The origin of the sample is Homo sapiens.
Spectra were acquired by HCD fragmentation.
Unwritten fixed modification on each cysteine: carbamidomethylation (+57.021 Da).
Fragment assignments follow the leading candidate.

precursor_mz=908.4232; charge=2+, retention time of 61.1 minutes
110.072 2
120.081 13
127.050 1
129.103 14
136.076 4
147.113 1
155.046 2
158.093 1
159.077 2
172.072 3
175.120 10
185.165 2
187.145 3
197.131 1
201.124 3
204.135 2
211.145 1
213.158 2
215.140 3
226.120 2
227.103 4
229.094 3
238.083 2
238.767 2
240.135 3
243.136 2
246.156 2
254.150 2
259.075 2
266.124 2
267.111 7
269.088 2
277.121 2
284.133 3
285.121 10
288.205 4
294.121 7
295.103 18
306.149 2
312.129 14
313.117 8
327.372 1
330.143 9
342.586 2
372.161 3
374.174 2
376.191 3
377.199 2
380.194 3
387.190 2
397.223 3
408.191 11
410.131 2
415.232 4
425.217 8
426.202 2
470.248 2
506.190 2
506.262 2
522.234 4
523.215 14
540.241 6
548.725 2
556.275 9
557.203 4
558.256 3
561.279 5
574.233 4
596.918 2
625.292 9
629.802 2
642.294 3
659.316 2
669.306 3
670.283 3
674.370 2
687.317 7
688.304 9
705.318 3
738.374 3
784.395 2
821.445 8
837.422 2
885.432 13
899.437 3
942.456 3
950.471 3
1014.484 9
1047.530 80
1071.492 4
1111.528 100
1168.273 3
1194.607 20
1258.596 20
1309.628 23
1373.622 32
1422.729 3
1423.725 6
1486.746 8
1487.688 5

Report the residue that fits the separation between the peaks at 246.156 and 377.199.
Subtraction gives 131.043, which matches the residue mass of methionine (M) (131.040).

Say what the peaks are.
  175.12 y_1 +R
  246.16 y_2 +A
  377.20 y_3 +M
  738.37 y_6 +LTM[Oxidation]
  885.43 y_7 +F
  1014.48 y_8 +E
  1111.53 y_9 +P
  556.28 y_9(2+)
  1258.60 y_10 +F
  629.80 y_10(2+)
  1373.62 y_11 +D
  687.32 y_11(2+)
  172.07 b_2 +GN
  229.09 b_3 +G
  330.14 b_4 +T
  558.26 b_6 +ID
  705.32 b_7 +F
  158.09 y_1-NH3
  561.28 y_5-CH4SO
  674.37 y_6-CH4SO
  1047.53 y_9-CH4SO
  1194.61 y_10-CH4SO
  1309.63 y_11-CH4SO
  155.05 b_2-NH3
  312.13 b_4-H2O
  313.12 b_4-NH3
  425.22 b_5-H2O
  426.20 b_5-NH3
  540.24 b_6-H2O
  688.30 b_7-NH3
  159.08 int(GT)
  187.15 int(TI-CO)
  197.13 int(TI-H2O)
  215.14 int(TI)
  227.10 int(PE)
  277.12 int(EF)
  374.17 int(FPE)
  376.19 int(IDF)
  387.19 int(GTID)
  120.08 F immonium

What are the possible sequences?
GNGTIDFPEFLTM[Oxidation]MAR
Probability correct: 95%
Other contenders: none found

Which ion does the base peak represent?
At m/z 1111.528: y_9, corresponding to the last 9 residues (PEFLTMMAR), charge 1+.

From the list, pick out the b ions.
b2, b3, b4, b6 and b7.

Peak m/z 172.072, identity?
The ion b_2 gives the peak at m/z 172.072; it corresponds to the first 2 residues (GN), charge 1+.